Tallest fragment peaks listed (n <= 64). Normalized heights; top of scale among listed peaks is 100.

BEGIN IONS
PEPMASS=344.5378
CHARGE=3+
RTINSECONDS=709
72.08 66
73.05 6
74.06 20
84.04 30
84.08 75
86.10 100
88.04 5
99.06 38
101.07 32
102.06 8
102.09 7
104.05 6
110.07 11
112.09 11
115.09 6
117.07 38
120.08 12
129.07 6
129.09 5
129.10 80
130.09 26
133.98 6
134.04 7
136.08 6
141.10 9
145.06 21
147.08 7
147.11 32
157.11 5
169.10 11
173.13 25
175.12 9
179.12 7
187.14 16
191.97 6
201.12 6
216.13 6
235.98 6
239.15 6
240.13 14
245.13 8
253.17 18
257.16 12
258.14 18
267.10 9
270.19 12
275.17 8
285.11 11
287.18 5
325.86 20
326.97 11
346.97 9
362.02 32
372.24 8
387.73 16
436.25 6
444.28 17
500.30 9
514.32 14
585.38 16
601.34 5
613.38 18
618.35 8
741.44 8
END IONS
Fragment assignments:
147.11: y1+ +K
74.06: y1++
275.17: y2+ +Q
618.35: y5+ +PFV
387.73: y6++ +R
444.28: y7++ +L
145.06: b2+ +GS
258.14: b3+ +L
129.10: y1-H2O+
130.09: y1-NH3+
257.16: y2-H2O+
240.13: b3-H2O+
117.07: a2+
500.30: int(RPFV)
514.32: int(LRPF)
72.08: V immonium
84.04: Q-NH3 immonium
84.08: K-NH3 immonium
86.10: L/I immonium
101.07: Q immonium
112.09: R-NH3 immonium
120.08: F immonium
Candidate peptides:
- GSLRPFVQK, 0.99
Formula: C47H78N14O12
Mass error: -0.8 ppm
Explained intensity: 61%
Cleavages seen: 5 of 8
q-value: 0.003
Source protein: Beta/gamma crystallin domain-containing protein 1 (CRYBG1, Q9Y4K1)
Residues: 1986-1994
Residues whose order the peaks leave open: G1-S2, P5-V7

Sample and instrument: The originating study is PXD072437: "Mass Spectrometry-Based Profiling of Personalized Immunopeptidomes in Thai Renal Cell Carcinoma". Source species: Homo sapiens. Experimental condition: material: kidney tumour tissue; clinical group: renal cell carcinoma; extract: HLA class I immunopeptides (W6/32 immunoprecipitation); fraction: 1. A protease was not used on the sample before the peptides were measured. The mass spectrometer used for acquisition was Q Exactive HF.